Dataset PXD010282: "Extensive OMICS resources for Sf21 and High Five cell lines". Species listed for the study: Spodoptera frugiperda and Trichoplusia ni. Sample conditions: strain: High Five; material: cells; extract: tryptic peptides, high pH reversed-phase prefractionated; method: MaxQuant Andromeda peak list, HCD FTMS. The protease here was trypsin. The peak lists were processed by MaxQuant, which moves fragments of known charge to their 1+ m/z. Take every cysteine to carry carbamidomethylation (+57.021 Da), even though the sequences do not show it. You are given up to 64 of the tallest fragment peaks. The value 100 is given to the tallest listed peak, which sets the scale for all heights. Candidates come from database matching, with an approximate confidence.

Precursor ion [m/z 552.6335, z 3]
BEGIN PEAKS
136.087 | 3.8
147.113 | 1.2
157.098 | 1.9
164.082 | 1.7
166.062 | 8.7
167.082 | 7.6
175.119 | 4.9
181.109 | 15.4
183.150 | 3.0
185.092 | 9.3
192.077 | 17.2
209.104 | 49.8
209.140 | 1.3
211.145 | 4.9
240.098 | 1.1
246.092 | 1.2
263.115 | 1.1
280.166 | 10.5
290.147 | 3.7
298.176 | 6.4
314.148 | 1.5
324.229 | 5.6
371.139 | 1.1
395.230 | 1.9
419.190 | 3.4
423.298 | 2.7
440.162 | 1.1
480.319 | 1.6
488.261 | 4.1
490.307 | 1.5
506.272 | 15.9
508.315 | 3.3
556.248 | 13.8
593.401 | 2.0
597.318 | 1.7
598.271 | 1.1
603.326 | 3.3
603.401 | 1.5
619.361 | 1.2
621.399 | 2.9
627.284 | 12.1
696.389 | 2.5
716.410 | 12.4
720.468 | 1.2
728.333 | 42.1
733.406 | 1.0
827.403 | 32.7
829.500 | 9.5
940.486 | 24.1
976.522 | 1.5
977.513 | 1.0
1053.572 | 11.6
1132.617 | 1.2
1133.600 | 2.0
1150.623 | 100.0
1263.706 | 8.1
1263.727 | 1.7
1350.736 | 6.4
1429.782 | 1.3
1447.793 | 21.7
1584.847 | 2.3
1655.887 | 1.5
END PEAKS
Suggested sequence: AHPSLPLLVTAHEDR
Estimated probability: 99%
Also possible: none
Mods: none
Elemental formula: C73H118N22O22
Error: -0.3 ppm
Matched intensity: 89%
Bond coverage: 14 of 14
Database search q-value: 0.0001
Protein: Striatin-3 (LOC113497250, A0A7E5VW16)
Protein positions: 576-590
Taxon: Trichoplusia ni
Order not fixed by the main ion series: none
Fragment ions: [(157.098, "internal PS-CO"), (167.082, "internal PS-H2O"), (175.119, "y1"), (181.109, "a2"), (183.150, "internal LP-CO"), (185.092, "internal PS"), (209.104, "b2"), (211.145, "internal LP"), (280.166, "internal PSL-H2O"), (290.147, "y2"), (298.176, "internal PSL"), (314.148, "y5^2"), (324.229, "internal LPL"), (395.230, "internal PSLP"), (419.190, "y3"), (423.298, "internal PLLV"), (488.261, "b5-H2O"), (506.272, "b5"), (508.315, "internal PSLPL"), (556.248, "y4"), (603.326, "b6"), (619.361, "b12^2"), (621.399, "internal PSLPLL"), (627.284, "y5"), (716.410, "b7"), (728.333, "y6"), (827.403, "y7"), (829.500, "b8"), (940.486, "y8"), (1053.572, "y9"), (1132.617, "y10-H2O"), (1133.600, "y10-NH3"), (1150.623, "y10"), (1263.706, "y11"), (1350.736, "y12"), (1429.782, "y13-H2O"), (1447.793, "y13"), (1584.847, "y14"), (1655.887, "precursor")]